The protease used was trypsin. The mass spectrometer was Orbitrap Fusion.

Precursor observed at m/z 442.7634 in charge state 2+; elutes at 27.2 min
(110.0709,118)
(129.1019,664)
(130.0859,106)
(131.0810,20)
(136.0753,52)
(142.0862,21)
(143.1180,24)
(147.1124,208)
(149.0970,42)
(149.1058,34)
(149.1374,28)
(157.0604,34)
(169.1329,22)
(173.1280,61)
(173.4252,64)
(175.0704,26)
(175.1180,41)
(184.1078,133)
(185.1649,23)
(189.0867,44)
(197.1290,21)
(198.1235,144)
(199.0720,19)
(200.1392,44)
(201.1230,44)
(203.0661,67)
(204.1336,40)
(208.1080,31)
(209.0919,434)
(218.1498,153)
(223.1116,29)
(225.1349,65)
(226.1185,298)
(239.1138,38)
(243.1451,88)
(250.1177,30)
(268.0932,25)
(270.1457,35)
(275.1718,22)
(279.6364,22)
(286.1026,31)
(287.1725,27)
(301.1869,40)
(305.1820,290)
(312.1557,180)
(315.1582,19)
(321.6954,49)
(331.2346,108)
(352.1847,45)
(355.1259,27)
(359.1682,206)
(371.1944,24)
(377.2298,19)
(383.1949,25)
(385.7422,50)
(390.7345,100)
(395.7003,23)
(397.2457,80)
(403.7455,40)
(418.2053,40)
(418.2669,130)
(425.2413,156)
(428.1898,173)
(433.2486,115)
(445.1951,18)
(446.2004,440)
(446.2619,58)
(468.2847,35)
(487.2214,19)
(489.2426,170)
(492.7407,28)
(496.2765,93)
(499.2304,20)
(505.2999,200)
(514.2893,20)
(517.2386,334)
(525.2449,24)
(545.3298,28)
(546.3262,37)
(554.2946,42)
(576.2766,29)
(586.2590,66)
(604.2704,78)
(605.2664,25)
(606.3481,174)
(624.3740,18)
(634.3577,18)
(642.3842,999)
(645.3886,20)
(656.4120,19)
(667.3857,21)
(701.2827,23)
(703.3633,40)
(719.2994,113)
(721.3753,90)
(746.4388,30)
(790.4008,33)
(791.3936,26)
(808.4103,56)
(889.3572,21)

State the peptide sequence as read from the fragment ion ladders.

From precursor m/z 442.7634 and charge 2+, the neutral mass comes to 883.512 Da.

y series, C-terminal residue first, counted from water plus a proton (19.018):
y1 147.1124: +128.0946 = K
y2 218.1498: +71.0374 = A
y3 331.2346: +113.0848 = L/I
y4 446.2619: +115.0273 = D
y5 545.3298: +99.0679 = V
y6 642.3842: +97.0544 = P
MH+ exceeds the last y ion by 242.14, corresponding to a gap that may be E + L/I, or K + N (this step gives no order)

Reading from the N-terminal end, the b series starts at a proton (1.007):
b2 243.1451: +242.1378 = a gap that may be E + L/I, or K + N (this step gives no order)
b ion 554.2946: +311.1495 = an open gap
b ion 667.3857: +113.0911 = L/I
Going from the last b ion to the whole peptide (MH+ minus water): 199.12 = a gap that may be A + K (this step gives no order)

These steps get as far as <242.1378>PVDLAK, leaving the gaps open. Each L may be isoleucine.

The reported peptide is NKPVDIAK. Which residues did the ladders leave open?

Gap 242.1378 -> NK (242.138)
Its calculated mass is 883.513 Da, and the precursor gives 883.512.

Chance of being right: 0.99
Ion assignments:
147.11 y1
218.15 y2
331.23 y3
446.26 y4
545.33 y5
642.38 y6
321.70 y6++
385.74 y7++
243.15 b2
554.29 b5
667.39 b6
129.10 y1-H2O
130.09 y1-NH3
200.14 y2-H2O
201.12 y2-NH3
624.37 y6-H2O
377.23 y7-NH3++
225.13 b2-H2O
226.12 b2-NH3
312.16 internal-PVD
425.24 internal-PVDI
496.28 internal-PVDIA
Likely co-fragmented peptide: RSDSASDTSISAK, charge 3, m/z 442.22; its peaks: y3 305.18, b3 359.17, y4 418.27, b4 446.20, y5 505.30, b5 517.24, b6 604.27, y6 606.35, b7 719.30, y7 721.38, y8 808.41